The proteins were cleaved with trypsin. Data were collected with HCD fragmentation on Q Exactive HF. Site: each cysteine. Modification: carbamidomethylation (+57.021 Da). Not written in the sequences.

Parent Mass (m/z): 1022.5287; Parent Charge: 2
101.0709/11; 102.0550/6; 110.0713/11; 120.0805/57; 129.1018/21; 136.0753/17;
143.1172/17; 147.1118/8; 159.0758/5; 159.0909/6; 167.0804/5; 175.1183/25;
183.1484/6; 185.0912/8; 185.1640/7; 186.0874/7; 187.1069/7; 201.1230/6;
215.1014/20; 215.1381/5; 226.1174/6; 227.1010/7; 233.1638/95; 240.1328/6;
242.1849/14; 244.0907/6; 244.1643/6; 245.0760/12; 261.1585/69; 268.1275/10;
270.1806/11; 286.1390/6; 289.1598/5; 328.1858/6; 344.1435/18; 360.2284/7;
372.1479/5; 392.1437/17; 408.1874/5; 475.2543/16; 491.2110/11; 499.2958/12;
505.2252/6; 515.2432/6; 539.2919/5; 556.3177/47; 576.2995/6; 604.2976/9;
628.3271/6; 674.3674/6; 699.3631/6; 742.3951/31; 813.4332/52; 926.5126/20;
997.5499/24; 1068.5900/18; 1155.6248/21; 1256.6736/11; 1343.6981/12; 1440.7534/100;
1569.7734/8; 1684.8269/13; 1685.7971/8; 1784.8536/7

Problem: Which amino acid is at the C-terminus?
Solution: It is arginine (R).

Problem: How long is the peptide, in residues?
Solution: It contains 19 residues.

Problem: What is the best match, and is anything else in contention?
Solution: FIVDEPSTSAAIAWGPINR
P(correct): 0.99

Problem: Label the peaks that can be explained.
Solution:
| m/z | ion |
|---|---|
| 175.12 | y1 |
| 289.16 | y2 |
| 499.30 | y4 |
| 556.32 | y5 |
| 742.40 | y6 |
| 813.43 | y7 |
| 926.51 | y8 |
| 997.55 | y9 |
| 1068.59 | y10 |
| 1155.62 | y11 |
| 1256.67 | y12 |
| 1343.70 | y13 |
| 1440.75 | y14 |
| 1569.77 | y15 |
| 1684.83 | y16 |
| 261.16 | b2 |
| 360.23 | b3 |
| 475.25 | b4 |
| 604.30 | b5 |
| 539.29 | y5-NH3 |
| 233.16 | a2 |
| 576.30 | a5 |
| 159.08 | int(SA) |
| 167.08 | int(PS-H2O) |
| 185.09 | int(PS) |
| 187.11 | int(VD-CO) |
| 215.10 | int(VD) |
| 227.10 | int(EP) |
| 245.08 | int(DE) |
| 268.13 | int(PST-H2O) |
| 286.14 | int(PST) |
| 328.19 | int(IVD) |
| 344.14 | int(VDE) |
| 515.24 | int(PSTSAA) |
| 102.06 | E immonium |
| 120.08 | F immonium |
| 159.09 | W immonium |

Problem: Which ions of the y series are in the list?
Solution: y1, y2, y4, y5, y6, y7, y8, y9, y10, y11, y12, y13, y14, y15 and y16.

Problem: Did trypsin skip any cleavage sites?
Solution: None were missed.

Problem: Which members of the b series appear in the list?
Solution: b2, b3, b4 and b5.